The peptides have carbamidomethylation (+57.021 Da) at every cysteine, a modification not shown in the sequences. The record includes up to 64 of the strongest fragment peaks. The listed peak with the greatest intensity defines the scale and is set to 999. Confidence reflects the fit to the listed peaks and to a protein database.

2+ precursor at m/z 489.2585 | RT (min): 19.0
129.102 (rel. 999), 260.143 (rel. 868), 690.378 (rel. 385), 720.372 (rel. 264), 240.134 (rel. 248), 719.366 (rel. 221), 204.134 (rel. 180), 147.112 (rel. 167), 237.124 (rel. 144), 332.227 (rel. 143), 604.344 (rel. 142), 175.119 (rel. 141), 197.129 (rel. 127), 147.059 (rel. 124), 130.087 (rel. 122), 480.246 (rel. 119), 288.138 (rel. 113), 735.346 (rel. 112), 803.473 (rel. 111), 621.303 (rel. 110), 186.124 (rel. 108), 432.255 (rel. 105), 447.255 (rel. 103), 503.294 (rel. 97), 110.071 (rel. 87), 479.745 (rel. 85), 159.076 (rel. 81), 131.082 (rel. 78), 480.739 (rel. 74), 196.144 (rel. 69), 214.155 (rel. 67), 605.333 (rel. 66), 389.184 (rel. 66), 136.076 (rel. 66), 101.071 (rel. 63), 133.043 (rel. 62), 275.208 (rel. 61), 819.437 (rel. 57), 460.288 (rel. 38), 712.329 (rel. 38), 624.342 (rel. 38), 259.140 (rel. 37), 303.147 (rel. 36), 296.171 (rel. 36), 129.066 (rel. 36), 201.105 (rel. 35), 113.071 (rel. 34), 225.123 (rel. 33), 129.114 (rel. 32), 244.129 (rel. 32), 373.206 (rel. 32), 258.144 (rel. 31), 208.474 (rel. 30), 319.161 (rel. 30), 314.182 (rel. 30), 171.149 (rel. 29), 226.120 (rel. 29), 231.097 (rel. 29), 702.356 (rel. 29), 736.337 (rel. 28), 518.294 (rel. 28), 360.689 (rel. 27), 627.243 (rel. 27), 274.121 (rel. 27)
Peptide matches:
* EKDTAGVTR as its M+1 isotope 85%
* KEMEAKNK 10%
Modifications: none
Molecular formula: C39H69N13O16
Monoisotopic mass: 975.4985 Da
Observed mass: 976.502 Da (M+1 peak)
Peaks accounted for, taking the likeliest candidate: 720.37 y7+ M+1, 240.13 b2-H2O+, 719.37 y7+, 604.34 y6+, 175.12 y1+, 480.25 precursor-NH3++, 432.26 y4+, 503.29 y5+, 479.75 precursor-H2O++, 259.14 y2-NH3+, 129.11 R immonium, 258.14 b2+

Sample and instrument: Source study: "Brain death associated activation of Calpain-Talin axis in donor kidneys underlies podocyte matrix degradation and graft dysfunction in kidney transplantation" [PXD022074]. Organism of origin: Homo sapiens. Conditions of this sample: run type: fraction series; material: kidney cortex biopsy, pooled; fraction: gel slice 06. Peptides were generated by digestion with trypsin. For these measurements the instrument was Q Exactive HF.